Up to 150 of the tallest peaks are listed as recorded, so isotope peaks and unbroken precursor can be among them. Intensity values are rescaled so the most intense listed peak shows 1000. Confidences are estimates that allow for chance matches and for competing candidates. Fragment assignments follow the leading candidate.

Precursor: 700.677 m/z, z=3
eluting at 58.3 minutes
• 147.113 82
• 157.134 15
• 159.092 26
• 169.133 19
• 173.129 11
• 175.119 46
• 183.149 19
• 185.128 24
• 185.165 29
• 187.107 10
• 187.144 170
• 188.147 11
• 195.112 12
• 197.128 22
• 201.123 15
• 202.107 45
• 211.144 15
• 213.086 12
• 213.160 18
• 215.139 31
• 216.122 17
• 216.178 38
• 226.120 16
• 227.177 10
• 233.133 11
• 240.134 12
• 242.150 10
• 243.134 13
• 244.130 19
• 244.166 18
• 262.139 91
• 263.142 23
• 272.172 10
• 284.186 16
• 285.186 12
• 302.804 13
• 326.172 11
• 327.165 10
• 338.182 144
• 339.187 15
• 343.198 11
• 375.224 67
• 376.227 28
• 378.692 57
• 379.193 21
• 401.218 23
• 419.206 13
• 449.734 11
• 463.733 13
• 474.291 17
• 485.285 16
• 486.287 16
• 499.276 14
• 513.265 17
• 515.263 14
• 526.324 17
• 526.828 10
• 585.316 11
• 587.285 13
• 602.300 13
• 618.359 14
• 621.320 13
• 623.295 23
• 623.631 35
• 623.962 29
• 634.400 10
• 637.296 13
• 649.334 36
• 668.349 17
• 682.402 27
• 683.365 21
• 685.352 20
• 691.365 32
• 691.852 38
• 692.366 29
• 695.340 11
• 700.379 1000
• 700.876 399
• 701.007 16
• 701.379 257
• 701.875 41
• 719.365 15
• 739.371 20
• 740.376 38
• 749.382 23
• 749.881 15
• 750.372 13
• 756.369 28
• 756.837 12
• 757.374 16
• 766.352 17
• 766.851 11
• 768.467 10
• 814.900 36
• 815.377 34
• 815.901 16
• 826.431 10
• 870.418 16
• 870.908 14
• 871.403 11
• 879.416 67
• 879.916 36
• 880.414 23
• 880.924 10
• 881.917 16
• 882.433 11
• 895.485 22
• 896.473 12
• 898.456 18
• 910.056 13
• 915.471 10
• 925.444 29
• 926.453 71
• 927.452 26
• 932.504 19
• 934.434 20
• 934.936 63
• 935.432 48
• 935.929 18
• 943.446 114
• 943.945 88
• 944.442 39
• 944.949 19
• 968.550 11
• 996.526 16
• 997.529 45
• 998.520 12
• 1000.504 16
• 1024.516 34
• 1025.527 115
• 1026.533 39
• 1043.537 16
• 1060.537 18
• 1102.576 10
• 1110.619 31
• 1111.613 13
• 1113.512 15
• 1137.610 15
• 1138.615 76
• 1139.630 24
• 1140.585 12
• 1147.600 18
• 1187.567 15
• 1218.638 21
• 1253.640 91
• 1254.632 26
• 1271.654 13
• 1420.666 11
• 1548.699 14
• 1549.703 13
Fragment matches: 175.119 [y1], 187.144 [a2], 188.147 [a2 M+1], 197.128 [b2-H2O], 215.139 [b2], 326.172 [b3-NH3], 338.182 [y2], 339.187 [y2 M+1], 343.198 [b3], 378.692 [y5++], 379.193 [y5++ M+1], 419.206 [DFR internal], 621.320 [y9++], 685.352 [y10++], 740.376 [y11-H2O++], 749.382 [y11++], 749.881 [y11++ M+1], 756.369 [y5], 757.374 [y5 M+1], 814.900 [y12++], 870.418 [y13-H2O++], 870.908 [y13-NH3++], 871.403 [y13-NH3++ M+1], 879.416 [y13++], 879.916 [y13++ M+1], 880.414 [y13++ M+2], 881.917 [b14++], 934.434 [y14-H2O++], 934.936 [y14-NH3++], 935.432 [y14-NH3++ M+1], 935.929 [y14-NH3++ M+2], 943.446 [y14++], 943.945 [y14++ M+1], 944.442 [y14++ M+2], 944.949 [y14++ M+3], 1113.512 [y8]
Leading candidate: TIQEMQQKLEDFRDYR
Certainty: very strong, 99%
Modified residues: none; Share of listed intensity explained: 25%; Bonds covered: 10 of 15; Protein match: Alpha-actinin-4 (Actn4, P57780); Precursor neutral mass: 2099.009 Da; Order taken from the database: T1-I2, L9-D11, F12-D14

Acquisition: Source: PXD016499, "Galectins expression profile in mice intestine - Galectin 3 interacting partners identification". The sample was prepared from Mus musculus. Experimental condition: strain: C57BL/6; material: jejunum enterocytes. Peptides were generated by digestion with trypsin. Ions fragmented via HCD.